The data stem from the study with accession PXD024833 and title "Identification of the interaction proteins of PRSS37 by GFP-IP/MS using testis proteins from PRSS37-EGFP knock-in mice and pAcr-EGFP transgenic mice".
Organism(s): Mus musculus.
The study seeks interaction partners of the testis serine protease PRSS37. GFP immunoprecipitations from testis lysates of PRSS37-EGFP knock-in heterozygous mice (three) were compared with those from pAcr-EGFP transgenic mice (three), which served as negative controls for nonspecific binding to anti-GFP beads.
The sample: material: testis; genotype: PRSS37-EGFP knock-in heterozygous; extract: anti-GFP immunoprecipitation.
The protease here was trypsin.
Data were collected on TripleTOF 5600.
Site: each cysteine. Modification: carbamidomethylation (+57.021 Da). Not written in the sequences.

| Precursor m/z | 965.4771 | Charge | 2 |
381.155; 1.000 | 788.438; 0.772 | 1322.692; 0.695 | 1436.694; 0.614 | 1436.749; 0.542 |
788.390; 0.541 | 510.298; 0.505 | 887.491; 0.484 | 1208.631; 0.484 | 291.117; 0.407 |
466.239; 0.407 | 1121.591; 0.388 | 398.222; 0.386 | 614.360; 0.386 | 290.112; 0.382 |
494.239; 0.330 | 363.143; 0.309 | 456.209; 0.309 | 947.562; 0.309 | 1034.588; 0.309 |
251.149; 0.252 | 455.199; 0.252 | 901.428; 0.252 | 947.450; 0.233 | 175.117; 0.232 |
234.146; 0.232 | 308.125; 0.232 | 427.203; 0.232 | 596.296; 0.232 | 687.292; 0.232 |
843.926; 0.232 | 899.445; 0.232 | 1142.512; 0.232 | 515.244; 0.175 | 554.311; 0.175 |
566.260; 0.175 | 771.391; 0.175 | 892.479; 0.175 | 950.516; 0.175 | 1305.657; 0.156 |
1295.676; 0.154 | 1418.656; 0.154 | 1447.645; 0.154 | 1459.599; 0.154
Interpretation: DQHLNNSSFVPSTSLQR
Match confidence: firm
Chemical formula: C81H128N26O29; Theoretical neutral mass: 1928.9341 Da; Cleavages seen: 9 of 16; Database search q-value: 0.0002; Protein: Pericentriolar material 1 protein (Pcm1, Q9R0L6); Residues: 422-438; Observed mass: 1928.940 Da; Order not shown by the fragments: D1-Q2, S8-F9, P11-Q16
Assignments:
y1 175.117
internal-HL 251.149
b3-H2O 363.143
b3 381.155
a4 466.239
b4 494.239
y11-NH3^2 596.296
y7-NH3 771.391
y7 788.438
y15^2 843.926
y8 887.491
y16-NH3^2 899.445
y10 1121.591
b10 1142.512
y11 1208.631
y12-NH3 1305.657
y12 1322.692
y13 1436.694